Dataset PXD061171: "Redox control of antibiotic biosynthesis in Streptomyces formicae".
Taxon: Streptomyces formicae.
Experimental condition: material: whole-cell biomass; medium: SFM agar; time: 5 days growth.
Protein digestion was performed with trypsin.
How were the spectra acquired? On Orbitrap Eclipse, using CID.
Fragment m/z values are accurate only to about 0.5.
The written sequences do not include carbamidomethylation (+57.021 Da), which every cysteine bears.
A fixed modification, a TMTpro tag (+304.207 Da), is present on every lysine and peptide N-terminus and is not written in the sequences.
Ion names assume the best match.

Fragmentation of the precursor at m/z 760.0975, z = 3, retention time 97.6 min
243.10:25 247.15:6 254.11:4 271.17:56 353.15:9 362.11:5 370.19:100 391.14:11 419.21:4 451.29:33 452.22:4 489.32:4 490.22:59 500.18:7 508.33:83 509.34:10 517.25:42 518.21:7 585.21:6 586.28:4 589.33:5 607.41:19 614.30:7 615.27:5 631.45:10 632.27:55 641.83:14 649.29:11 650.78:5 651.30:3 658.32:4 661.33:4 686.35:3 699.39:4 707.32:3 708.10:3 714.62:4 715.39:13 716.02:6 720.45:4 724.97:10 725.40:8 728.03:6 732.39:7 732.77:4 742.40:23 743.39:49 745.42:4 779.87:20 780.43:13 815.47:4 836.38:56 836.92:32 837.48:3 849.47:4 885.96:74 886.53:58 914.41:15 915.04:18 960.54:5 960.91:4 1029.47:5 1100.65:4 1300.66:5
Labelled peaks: 451.29 = y1 | 508.33 = y2 | 607.41 = y3 | 720.45 = y4 | 849.47 = y5 | 732.39 = y11 2+ | 419.21 = b1 | 631.45 = b3 | 815.47 = b5 | 1029.47 = b7 | 1100.65 = b8 | 1300.66 = b10 | 650.78 = b10 2+ | 715.39 = b11 2+ | 779.87 = b12 2+ | 836.38 = b13 2+ | 885.96 = b14 2+ | 914.41 = b15 2+ | 960.54 = y6-H2O | 614.30 = b3-NH3 | 641.83 = b10-H2O 2+ | 391.14 = a1 | 490.22 = y2-H2O or y6 2+ | 452.22 = y1 M+1 | 509.34 = y2 M+1
Top hit: NPDLADVASLEELVGK (0.99)
Mods: only the fixed ones
Chemical formula: C88[13C]14H170N20[15N]4O33
Calculated mass: 2277.2713 Da
Mass error: -0.3 ppm
Backbone bonds with an ion: 11 of 15
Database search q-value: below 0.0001
Order taken from the database: P2-D3, L4-A5, D6-V7, S9-L10